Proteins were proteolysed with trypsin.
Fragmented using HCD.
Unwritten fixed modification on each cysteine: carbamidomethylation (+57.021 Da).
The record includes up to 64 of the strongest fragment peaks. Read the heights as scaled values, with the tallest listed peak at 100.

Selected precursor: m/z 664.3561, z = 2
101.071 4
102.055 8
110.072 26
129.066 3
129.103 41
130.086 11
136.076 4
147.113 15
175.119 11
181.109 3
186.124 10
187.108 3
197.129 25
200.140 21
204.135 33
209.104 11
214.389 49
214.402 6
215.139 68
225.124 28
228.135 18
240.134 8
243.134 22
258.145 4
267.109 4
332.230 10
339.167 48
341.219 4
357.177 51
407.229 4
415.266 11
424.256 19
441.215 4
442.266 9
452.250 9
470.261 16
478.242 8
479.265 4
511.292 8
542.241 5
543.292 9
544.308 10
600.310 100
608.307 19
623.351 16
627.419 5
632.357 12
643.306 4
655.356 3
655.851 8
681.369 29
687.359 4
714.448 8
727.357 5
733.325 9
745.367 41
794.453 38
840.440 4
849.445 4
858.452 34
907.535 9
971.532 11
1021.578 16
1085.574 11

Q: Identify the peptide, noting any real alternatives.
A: ELNILHEM[Oxidation]KGK, confident

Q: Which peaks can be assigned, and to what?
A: 102.055 (a1), 110.072 (immonium H), 129.103 (y1-H2O), 130.086 (y1-NH3), 147.113 (y1), 186.124 (y2-H2O), 187.108 (y2-NH3), 200.140 (int. LN-CO), 204.135 (y2), 215.139 (a2), 225.124 (b2-H2O), 228.135 (int. LN), 243.134 (b2), 267.109 (int. HE), 332.230 (y3), 339.167 (b3-H2O), 341.219 (int. LNI), 357.177 (b3), 415.266 (y4-CH4SO), 442.266 (a4), 452.250 (b4-H2O), 470.261 (b4), 479.265 (y4), 511.292 (y9-CH4SO++), 542.241 (int. HEM[Oxidation]K), 543.292 (y9++), 544.308 (y5-CH4SO), 608.307 (y5), 632.357 (parent-CH4SO++), 655.356 (parent-H2O++), 681.369 (y6-CH4SO), 727.357 (y6-H2O), 745.367 (y6), 794.453 (y7-CH4SO), 840.440 (y7-H2O), 849.445 (b7), 858.452 (y7), 907.535 (y8-CH4SO), 971.532 (y8), 1021.578 (y9-CH4SO), 1085.574 (y9)

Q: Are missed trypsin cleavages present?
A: After K9; 1 in total.